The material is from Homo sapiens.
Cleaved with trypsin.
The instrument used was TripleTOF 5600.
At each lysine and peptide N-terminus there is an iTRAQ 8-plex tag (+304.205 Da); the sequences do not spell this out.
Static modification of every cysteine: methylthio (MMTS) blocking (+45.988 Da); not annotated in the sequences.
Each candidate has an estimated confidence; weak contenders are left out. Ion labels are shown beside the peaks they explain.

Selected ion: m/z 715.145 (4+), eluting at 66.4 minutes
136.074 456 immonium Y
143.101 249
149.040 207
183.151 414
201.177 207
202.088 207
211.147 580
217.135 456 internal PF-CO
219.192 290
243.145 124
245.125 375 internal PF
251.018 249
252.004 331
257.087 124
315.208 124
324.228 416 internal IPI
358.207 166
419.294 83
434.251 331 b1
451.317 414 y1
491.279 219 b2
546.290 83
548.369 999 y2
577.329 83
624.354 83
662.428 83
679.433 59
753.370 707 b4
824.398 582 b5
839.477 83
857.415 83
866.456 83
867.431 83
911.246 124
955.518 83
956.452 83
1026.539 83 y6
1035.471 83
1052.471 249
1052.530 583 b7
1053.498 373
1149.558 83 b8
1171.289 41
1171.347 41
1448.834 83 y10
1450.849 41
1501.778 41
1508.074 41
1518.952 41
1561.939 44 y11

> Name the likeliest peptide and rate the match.
EGFDALDPFIPILVSNYNPK
ID confidence: very strong

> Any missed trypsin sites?
No site was missed.

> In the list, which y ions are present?
y1, y2, y6, y10 and y11.